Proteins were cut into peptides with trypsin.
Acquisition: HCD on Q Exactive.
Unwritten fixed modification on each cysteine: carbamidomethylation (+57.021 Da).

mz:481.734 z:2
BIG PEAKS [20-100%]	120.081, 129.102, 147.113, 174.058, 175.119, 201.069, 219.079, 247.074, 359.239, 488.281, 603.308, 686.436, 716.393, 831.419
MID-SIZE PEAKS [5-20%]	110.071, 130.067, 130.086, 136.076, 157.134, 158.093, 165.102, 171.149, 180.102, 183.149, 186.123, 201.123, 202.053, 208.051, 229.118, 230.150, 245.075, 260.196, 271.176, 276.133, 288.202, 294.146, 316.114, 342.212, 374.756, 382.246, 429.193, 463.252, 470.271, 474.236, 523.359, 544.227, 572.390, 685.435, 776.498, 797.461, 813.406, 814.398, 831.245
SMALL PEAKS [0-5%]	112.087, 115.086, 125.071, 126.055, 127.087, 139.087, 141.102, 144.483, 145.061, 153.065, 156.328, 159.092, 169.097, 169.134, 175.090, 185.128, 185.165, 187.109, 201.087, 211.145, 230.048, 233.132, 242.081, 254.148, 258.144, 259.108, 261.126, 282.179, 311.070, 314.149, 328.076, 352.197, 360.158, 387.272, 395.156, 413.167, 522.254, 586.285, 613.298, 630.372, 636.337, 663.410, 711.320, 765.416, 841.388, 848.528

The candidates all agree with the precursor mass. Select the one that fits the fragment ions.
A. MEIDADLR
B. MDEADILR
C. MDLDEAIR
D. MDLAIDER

C fits best.

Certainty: 99%
Explained peaks: y1+ 175.119; y2+ 288.202; y3+ 359.239; y4+ 488.281; y5+ 603.308; y6+ 716.393; y7+ 831.419; b2+ 247.074; b3+ 360.158; y1-NH3+ 158.093; y2-NH3+ 271.176; y3-NH3+ 342.212; y4-H2O+ 470.271; y5-NH3+ 586.285; y7-H2O+ 813.406; y7-NH3+ 814.398; a2+ 219.079; internal AI-CO 157.134; internal AI 185.128; internal EA 201.087; internal DL-CO 201.123; internal DL 229.118; internal DE 245.075; internal DEA 316.114; Imm-R-NH3 112.087